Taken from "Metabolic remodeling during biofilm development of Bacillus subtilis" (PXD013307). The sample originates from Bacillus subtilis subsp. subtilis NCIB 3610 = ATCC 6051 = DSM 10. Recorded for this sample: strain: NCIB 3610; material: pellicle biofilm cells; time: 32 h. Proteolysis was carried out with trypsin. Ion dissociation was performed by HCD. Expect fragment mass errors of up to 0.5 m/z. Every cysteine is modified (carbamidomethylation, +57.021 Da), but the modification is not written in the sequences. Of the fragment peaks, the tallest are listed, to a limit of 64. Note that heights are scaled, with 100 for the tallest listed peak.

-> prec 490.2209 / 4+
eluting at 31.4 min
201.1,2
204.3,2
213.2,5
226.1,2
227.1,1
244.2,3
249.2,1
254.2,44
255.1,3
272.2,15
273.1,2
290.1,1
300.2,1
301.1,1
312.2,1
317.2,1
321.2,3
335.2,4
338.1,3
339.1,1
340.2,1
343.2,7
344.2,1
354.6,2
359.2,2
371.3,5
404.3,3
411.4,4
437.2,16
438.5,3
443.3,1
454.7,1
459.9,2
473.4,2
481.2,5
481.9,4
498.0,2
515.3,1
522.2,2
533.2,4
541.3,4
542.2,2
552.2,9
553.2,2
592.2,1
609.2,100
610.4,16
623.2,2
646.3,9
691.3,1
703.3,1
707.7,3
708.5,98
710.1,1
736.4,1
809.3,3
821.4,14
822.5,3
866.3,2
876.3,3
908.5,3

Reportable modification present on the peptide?
No, none.

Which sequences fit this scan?
VAGDFNSWSGEEHVMHR, 0.99

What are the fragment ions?
541.3: y9^2 | 343.2: b4 | 708.5: b13^2